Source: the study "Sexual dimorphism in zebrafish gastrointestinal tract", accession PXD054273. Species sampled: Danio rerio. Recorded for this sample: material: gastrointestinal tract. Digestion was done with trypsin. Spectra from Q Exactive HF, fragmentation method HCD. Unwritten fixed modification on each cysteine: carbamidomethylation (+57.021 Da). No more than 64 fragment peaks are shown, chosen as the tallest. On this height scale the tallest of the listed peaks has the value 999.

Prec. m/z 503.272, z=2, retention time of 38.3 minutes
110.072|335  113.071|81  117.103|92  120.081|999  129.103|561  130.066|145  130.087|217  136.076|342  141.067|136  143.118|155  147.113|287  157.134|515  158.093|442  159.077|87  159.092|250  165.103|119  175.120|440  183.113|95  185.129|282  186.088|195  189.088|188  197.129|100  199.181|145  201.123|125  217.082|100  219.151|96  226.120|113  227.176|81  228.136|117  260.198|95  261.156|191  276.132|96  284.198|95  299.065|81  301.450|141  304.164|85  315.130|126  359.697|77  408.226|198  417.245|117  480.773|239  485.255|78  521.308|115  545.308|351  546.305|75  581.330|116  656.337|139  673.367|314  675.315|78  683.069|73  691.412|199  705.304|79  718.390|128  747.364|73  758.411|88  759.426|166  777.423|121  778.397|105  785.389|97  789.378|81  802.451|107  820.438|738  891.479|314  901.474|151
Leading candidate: NAEGLLFNK
Estimated probability: 0.99
Alternatives: -
PTMs: none; Chemical formula: C45H72N12O14; Theoretical neutral mass: 1004.5291 Da; Intensity explained: 33%; Backbone bonds with an ion: 7 of 8; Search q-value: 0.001; Protein match: UDP-glucuronosyltransferase (ugt1a2, F1QM88); Location: 119-127; Protein's organism: Danio rerio; Precursor neutral mass: 1004.529 Da; Order not fixed by the main ion series: G4-L5
Marked peaks: 147.113 [y1+ +K]; 261.156 [y2+ +N]; 408.226 [y3+ +F]; 521.308 [y4+ +L]; 691.412 [y6+ +GL]; 891.479 [y8+ +AE]; 186.088 [b2+ +NA]; 315.130 [b3+ +E]; 129.103 [y1-H2O+]; 130.087 [y1-NH3+]; 802.451 [y7-H2O+]; 158.093 [a2+]; 284.198 [int. GLL]; 120.081 [immonium F]